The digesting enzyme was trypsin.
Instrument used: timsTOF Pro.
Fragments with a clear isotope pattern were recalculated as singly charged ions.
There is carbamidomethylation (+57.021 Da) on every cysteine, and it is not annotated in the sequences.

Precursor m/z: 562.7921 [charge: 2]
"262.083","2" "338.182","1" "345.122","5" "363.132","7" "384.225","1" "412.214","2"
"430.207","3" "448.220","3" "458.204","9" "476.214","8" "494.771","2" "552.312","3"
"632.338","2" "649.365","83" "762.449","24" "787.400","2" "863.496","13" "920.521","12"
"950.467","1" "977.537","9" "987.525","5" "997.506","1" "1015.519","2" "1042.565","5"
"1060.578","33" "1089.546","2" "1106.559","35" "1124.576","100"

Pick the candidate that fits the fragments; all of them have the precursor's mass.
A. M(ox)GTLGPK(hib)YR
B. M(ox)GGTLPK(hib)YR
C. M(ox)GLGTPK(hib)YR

M(ox)GGTLPK(hib)YR, listed as B. b and y ions matched: 8 for A, 12 for B and 8 for C.

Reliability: 0.90
What each peak is:
  262.08 b3+
  338.18 y2+
  345.12 b4-H2O+
  363.13 b4+
  412.21 b5-CH4SO+
  448.22 a5+
  458.20 b5-H2O+
  476.21 b5+
  552.31 y3+
  632.34 y4-NH3+
  649.37 y4+
  762.45 y5+
  787.40 b7+
  863.50 y6+
  920.52 y7+
  950.47 b8+
  977.54 y8+
  1124.58 prec+